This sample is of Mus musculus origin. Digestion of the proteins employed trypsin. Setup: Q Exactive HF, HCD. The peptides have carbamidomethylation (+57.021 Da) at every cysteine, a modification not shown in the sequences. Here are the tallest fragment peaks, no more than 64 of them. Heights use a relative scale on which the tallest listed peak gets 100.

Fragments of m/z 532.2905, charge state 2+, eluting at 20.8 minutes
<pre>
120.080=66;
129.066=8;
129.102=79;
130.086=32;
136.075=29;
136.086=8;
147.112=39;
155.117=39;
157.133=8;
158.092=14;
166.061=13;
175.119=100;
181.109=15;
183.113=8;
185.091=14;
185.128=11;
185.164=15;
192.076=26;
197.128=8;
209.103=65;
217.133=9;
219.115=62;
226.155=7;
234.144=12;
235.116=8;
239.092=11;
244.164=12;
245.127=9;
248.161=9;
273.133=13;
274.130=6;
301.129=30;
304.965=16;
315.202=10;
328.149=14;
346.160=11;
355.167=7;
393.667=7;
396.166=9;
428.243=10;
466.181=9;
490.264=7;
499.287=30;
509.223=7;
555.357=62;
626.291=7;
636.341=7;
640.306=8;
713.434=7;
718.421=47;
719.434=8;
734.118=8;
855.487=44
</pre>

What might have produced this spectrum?
AHHYPVALR
ID confidence: confident
Close rivals: none found

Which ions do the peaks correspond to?
- 175.119: y1
- 555.357: y5
- 718.421: y6
- 855.487: y7
- 428.243: y7²⁺
- 209.103: b2
- 346.160: b3
- 509.223: b4
- 158.092: y1-NH3
- 328.149: b3-H2O
- 181.109: a2
- 136.075: imm(Y)

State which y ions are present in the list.
y1, y5, y6 and y7.

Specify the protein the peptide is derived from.
Fas-activated serine/threonine kinase (Fastk, Q9JIX9), residues 73 to 81.